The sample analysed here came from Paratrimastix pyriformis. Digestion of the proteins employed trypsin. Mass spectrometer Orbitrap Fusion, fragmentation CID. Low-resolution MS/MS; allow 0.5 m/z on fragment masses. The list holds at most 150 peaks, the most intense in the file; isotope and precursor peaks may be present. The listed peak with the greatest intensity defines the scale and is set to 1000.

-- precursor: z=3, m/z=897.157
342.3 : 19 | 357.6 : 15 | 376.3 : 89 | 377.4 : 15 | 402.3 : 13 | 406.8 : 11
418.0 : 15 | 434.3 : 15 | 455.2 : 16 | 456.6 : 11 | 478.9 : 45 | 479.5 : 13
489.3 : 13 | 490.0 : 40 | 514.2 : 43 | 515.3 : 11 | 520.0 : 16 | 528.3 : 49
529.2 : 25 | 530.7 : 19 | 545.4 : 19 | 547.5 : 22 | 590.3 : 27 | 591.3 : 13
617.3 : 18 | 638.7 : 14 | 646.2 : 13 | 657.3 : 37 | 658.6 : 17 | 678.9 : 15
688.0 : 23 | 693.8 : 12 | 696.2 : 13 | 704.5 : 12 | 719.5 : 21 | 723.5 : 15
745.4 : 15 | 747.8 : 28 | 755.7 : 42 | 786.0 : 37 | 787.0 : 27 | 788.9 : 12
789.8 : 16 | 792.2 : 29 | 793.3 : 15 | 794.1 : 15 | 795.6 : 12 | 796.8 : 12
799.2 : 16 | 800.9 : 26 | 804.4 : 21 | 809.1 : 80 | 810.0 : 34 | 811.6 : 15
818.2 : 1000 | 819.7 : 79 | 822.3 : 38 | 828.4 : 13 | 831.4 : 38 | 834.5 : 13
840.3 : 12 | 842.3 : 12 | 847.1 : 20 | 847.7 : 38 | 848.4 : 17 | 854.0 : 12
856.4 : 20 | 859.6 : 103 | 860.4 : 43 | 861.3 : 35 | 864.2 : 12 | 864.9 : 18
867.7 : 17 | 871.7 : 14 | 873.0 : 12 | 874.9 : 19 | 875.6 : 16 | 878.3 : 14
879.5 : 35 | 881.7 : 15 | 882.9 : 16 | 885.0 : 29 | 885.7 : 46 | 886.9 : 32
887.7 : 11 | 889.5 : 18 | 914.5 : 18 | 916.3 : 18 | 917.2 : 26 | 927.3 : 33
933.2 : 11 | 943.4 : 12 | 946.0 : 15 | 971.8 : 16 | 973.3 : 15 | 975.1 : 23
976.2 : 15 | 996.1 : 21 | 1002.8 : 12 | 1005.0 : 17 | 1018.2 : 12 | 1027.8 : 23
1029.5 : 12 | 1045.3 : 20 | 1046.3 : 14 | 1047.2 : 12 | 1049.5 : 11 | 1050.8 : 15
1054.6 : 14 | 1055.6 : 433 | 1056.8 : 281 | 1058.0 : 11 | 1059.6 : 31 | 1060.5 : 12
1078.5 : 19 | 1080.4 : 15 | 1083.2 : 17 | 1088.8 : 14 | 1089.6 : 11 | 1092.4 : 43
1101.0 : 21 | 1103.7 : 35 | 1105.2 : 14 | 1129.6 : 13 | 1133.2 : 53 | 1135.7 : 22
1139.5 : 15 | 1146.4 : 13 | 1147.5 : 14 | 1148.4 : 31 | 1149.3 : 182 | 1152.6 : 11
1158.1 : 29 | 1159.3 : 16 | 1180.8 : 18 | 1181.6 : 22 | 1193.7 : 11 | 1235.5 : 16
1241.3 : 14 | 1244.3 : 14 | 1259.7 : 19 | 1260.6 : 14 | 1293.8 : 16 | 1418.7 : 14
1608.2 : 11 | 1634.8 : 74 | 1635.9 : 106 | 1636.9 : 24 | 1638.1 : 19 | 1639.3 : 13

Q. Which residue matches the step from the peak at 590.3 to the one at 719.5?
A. The residue matching the gap of 129.2 is glutamate (E), residue mass 129.0.

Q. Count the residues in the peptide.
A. It contains 20 residues.

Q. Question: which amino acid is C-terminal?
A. Lysine (K).

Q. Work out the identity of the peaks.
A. 376.3 = y1 +K(tmt) | 590.3 = y3 +TI | 719.5 = y4 +E | 490.0 = y6 2+ +MQ | 547.5 = y7 2+ +D | 1634.8 = y12 | 818.2 = y12 2+ | 859.6 = b6 | 1055.6 = b8 +PV | 755.7 = b12 2+ | 1101.0 = b18 2+ | 809.1 = y12-H2O 2+ | 1135.7 = b9-NH3 | 377.4 = y1 isotope | 591.3 = y3 isotope | 860.4 = b6 isotope | 1056.8 = b8 isotope

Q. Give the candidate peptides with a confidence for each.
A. (tmt)-LSVESNPVPPFISDMQETIK(tmt) (high)

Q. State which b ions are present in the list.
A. b6, b8, b12 and b18.